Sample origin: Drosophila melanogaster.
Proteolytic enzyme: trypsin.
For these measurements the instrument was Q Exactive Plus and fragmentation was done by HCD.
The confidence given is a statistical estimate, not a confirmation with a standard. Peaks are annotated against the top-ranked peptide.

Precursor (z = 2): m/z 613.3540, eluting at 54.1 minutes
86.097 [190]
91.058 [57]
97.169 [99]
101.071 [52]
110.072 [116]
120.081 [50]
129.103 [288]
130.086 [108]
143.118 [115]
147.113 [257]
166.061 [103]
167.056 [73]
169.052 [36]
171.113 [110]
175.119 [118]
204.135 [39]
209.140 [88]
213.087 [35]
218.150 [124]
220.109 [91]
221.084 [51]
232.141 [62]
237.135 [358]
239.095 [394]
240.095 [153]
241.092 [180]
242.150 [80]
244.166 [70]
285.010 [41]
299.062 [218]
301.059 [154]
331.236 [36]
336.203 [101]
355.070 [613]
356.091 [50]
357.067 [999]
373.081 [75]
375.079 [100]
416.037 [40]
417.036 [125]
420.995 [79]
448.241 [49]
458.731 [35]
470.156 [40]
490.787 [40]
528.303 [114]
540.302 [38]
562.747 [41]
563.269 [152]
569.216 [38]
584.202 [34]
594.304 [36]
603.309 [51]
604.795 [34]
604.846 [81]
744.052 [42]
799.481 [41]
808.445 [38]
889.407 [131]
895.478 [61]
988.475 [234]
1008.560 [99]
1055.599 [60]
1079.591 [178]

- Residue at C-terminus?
  K (lysine).

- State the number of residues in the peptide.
  12 residues in total.

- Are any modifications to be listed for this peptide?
  No, there is none to report.

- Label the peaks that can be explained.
  147.113 y(1); 218.150 y(2); 331.236 y(3); 799.481 y(7); 1055.599 y(10); 528.303 y(10)^2+; 171.113 b(2); 242.150 b(3); 808.445 b(8); 895.478 b(9); 448.241 b(9)^2+; 1008.560 b(10); 1079.591 b(11); 540.302 b(11)^2+; 129.103 y(1)-18; 130.086 y(1)-17; 143.118 a(2); 604.846 precursor-17^2+; 86.097 L/I immonium; 101.071 Q immonium

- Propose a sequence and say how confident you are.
  GIANARPQSLAK
Reliability: firm, 99%

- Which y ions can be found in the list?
  y1, y2, y3, y7 and y10.

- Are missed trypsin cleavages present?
  None were missed.